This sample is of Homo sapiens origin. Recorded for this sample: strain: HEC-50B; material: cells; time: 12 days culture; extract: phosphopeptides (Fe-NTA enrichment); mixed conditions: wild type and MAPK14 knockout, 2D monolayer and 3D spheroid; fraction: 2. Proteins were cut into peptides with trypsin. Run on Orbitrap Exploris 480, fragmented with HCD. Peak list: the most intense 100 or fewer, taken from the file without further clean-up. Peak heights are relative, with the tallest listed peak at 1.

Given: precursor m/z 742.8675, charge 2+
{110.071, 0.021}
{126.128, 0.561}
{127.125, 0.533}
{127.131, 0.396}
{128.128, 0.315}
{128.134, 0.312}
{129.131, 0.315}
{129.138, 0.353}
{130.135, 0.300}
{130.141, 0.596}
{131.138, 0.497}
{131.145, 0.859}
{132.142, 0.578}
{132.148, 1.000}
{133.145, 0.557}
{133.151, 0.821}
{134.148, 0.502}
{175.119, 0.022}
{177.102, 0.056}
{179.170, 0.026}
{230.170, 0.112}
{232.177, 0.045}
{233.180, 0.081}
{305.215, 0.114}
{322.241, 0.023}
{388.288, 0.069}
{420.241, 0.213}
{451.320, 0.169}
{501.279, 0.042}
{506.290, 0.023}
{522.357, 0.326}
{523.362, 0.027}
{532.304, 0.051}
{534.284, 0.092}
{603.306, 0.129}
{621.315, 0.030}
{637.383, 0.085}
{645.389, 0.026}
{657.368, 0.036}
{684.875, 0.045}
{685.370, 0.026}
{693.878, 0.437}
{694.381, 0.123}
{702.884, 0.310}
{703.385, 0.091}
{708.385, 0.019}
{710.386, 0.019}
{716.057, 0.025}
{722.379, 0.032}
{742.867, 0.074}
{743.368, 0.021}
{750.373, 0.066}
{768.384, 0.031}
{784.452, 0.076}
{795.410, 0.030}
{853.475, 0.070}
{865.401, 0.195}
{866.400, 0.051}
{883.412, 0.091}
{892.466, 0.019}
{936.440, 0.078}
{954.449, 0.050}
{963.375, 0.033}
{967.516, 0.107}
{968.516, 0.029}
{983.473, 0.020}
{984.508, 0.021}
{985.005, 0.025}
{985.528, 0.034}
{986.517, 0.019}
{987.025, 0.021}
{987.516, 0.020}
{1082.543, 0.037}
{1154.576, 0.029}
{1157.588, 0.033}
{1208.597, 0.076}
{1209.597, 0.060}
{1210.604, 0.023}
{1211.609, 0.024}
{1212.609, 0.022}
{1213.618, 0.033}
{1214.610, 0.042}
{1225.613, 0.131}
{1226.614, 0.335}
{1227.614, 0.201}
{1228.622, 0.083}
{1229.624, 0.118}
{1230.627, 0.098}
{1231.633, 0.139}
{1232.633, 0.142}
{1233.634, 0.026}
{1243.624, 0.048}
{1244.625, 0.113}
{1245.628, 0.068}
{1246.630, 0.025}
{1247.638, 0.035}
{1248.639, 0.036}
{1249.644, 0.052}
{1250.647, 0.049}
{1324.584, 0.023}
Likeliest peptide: [+304.2071]-DNS[+79.9663]FDAK[+304.2071]
Confidence in the match: near certain, 99%
Mods: a TMTpro tag on the N-terminus, phosphorylation on S3 and a TMTpro tag on K7
Elemental formula: C49[13C]14H100N11[15N]4O23P
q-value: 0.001
Source protein: Nucleolar and coiled-body phosphoprotein 1 (NOLC1, Q14978)
Location: 641-647
Protein's organism: Homo sapiens
Neutral mass: 1483.720 Da
Termini: one end was not made by the enzyme
Order taken from the database: none
Annotated peaks:
451.320  y1
522.357  y2
637.383  y3
784.452  y4
420.241  b1
534.284  b2
963.375  b5
853.475  y5-H3PO4
967.516  y6-H3PO4
603.306  b3-H3PO4
750.373  b4-H3PO4
865.401  b5-H3PO4
936.440  b6-H3PO4
506.290  a2
693.878  p-H3PO4++
742.867  p++
305.215  cleaved tag
126.128  reporter ion
127.125  reporter ion
127.131  reporter ion
128.128  reporter ion
128.134  reporter ion
129.131  reporter ion
129.138  reporter ion
130.135  reporter ion
130.141  reporter ion
131.138  reporter ion
131.145  reporter ion
132.142  reporter ion
132.148  reporter ion
133.145  reporter ion
133.151  reporter ion
134.148  reporter ion
523.362  y2 iso1
694.381  p-H3PO4++ iso1
743.368  p++ iso1
866.400  b5-H3PO4 iso1
968.516  y6-H3PO4 iso1